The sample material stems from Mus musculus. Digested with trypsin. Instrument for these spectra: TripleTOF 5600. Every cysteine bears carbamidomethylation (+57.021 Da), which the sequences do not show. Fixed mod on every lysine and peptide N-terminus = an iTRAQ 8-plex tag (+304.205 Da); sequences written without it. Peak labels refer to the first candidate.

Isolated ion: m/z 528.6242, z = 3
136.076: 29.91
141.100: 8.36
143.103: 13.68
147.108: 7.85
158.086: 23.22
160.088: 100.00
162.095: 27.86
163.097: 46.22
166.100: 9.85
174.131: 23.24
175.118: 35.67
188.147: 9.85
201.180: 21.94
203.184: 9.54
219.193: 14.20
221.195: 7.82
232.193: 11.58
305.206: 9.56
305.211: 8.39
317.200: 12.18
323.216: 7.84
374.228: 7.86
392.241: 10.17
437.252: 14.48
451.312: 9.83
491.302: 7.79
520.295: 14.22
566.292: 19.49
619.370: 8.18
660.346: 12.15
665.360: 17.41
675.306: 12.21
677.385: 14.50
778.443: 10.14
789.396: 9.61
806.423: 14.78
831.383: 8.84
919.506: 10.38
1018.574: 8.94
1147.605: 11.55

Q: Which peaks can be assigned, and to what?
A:
136.08 immonium Y
175.12 y1
305.21 intact tag
437.25 y3
566.29 y4
665.36 y5
677.39 b3
778.44 y6
789.40 b4-NH3
806.42 b4
919.51 b5
1018.57 b6
1147.61 b7

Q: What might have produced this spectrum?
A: TRDELVEYVR
Probability: 0.99

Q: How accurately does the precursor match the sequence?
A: The deviation from the calculated m/z of 528.6280 is -7.2 ppm.